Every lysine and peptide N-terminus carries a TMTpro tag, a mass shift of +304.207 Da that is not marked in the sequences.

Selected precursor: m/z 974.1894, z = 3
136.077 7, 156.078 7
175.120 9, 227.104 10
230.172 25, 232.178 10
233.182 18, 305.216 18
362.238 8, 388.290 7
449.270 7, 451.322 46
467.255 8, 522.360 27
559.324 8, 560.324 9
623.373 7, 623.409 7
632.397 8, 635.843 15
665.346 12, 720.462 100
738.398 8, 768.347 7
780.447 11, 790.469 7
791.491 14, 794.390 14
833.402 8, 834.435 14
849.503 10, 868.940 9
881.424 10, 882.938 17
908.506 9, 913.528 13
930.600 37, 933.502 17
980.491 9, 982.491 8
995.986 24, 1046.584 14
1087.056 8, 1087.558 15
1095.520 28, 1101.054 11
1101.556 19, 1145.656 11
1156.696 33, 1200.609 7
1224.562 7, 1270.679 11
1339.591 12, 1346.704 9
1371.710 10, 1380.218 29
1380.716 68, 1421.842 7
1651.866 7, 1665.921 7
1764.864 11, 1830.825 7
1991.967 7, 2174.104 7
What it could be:
1. GSSEESVDEDRGLVPEPLPTAK (prob. 99%)
PTMs: only the fixed ones; Elemental formula: C113[13C]14H208N28[15N]4O45; Precursor mass error: +4.8 ppm; Intensity explained: 53%; Order not shown by the fragments: S3-E4, R11-L13, P15-E16, P17-L18
Assignments: {"y4": 720.462, "y1": 451.322, "y6": 930.600, "y8": 1156.696, "b8": 1095.520, "y2": 522.360, "b16(2+)": 995.986, "b18(2+) iso1": 1101.556, "tag ion": 305.216, "b14(2+)": 882.938, "b5": 794.390, "y12(2+)": 791.491, "y14(2+)": 913.528, "b10": 1339.591, "b4": 665.346, "b14": 1764.864, "b18(2+)": 1101.054, "int(PE)": 227.104, "b6": 881.424, "b7": 980.491, "b13(2+)": 833.402, "b1": 362.238, "b9": 1224.562, "b2": 449.270, "y3": 623.409, "b12-NH3(2+)": 768.347}

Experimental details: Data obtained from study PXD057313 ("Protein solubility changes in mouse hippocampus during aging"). Sample source (organism): Mus musculus. Recorded for this sample: run type: fraction series; material: hippocampus; fraction: 27. enzyme=trypsin. Data were collected with HCD fragmentation on Orbitrap Exploris 480.